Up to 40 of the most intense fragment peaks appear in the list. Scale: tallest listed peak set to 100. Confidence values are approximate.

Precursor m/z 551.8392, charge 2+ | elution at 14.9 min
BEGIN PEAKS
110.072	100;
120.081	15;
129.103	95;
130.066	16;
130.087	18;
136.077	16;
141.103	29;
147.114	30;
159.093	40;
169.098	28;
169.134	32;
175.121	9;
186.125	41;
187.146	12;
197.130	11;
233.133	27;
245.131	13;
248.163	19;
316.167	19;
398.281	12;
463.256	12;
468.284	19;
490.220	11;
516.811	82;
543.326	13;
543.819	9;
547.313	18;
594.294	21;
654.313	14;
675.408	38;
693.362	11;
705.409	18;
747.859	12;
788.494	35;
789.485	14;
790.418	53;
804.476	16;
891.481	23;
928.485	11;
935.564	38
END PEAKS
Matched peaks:
  129.103 y1-H2O
  130.087 y1-NH3
  147.114 y1
  186.125 y2-H2O
  398.281 b4
  543.326 prec-NH3++
  705.409 y7
  804.476 y8
Call: IGKVVAIMSGK 90%
Modifications: none; Molecular formula: C49H91N13O13S; Calculated monoisotopic mass: 1101.6580 Da; Error: +5.3 ppm; Matched intensity: 23%

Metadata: The material is from Acididesulfobacillus acetoxydans. Sample conditions: strain: DSM 29876; material: cells; medium: anoxic basal medium with glycerol and yeast extract; time: mid-exponential phase; treatment: nitrate as electron acceptor (20 mM nitrate). The enzyme used for digestion was trypsin. MS instrument: Orbitrap Exploris 480 | fragmentation: HCD.